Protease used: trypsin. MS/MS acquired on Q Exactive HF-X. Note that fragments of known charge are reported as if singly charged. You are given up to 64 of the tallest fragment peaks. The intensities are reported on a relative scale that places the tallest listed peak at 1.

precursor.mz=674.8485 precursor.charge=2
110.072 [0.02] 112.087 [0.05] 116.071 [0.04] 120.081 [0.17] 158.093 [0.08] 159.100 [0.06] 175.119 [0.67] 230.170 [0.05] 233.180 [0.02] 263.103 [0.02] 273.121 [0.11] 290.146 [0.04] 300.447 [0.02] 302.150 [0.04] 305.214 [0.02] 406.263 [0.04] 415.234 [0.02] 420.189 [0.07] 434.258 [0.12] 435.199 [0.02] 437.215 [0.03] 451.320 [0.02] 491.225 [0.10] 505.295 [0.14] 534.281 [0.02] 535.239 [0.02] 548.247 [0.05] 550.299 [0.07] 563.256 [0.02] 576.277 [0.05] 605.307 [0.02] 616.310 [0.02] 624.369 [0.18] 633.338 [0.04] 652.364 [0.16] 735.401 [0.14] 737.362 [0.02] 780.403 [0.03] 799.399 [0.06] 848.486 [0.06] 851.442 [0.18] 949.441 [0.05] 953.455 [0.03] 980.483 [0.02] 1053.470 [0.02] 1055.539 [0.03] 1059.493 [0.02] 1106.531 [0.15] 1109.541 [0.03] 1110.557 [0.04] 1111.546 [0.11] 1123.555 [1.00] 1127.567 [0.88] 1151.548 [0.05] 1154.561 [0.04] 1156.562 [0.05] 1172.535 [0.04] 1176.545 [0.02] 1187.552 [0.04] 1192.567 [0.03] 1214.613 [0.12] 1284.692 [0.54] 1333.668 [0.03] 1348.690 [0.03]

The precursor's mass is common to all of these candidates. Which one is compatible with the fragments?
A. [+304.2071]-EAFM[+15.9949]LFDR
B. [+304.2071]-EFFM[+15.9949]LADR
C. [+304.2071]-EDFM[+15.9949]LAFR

A, i.e. [+304.2071]-EAFM[+15.9949]LFDR.

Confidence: 0.99
Fragment assignments:
  112.087 imm(R-NH3)
  120.081 imm(F)
  158.093 y1-NH3
  175.119 y1
  273.121 y2-NH3
  290.146 y2
  305.214 intact tag
  406.263 a1
  420.189 y3-NH3
  434.258 b1
  437.215 y3
  505.295 b2
  550.299 y4
  624.369 a3
  633.338 y5-CH4SO
  652.364 b3
  735.401 b4-CH4SO
  780.403 y6-CH4SO
  799.399 b4
  848.486 b5-CH4SO
  851.442 y7-CH4SO
  1156.562 b7-H2O
  1348.690 parent